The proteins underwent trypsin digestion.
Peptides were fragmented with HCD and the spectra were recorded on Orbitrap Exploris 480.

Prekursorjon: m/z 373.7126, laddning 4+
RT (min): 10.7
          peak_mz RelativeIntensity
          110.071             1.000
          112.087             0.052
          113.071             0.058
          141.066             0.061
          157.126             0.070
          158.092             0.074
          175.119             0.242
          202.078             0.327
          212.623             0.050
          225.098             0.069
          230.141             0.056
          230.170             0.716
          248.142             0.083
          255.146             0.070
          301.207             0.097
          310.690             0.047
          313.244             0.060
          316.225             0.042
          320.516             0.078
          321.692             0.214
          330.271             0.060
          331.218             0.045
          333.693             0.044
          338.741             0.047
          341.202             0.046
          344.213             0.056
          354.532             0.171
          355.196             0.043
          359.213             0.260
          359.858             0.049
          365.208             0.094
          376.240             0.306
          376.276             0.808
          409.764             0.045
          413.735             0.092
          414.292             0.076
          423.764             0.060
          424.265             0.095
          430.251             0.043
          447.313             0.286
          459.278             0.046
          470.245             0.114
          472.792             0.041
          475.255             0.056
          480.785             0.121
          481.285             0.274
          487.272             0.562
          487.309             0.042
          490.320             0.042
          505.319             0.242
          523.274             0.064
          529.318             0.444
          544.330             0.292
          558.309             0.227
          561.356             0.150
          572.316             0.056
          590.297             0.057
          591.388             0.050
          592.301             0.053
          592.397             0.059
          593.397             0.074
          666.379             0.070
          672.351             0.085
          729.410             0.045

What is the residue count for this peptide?
It has 9 residues.

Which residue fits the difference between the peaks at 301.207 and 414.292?
They sit 113.085 apart, and that matches leucine or isoleucine (L/I) (residue mass 113.084).

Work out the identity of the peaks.
376.28 (y1), 505.32 (y2), 321.69 (y3^2+), 729.41 (y4), 365.21 (y4^2+), 413.74 (y5^2+), 301.21 (b1), 414.29 (b2), 529.32 (b3), 666.38 (b4), 333.69 (b4^2+), 487.31 (y2-H2O), 110.07 (imm(H)), 230.17 (cleaved tag)

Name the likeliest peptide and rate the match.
{"[TMT6plex]-AIDHPSHEK[TMT6plex]": "confident, 99%"}

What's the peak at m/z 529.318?
Peak at m/z 529.318, assigned b3: the first 3 residues (AID), charge 1+.

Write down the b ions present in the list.
b1, b2, b3 and b4.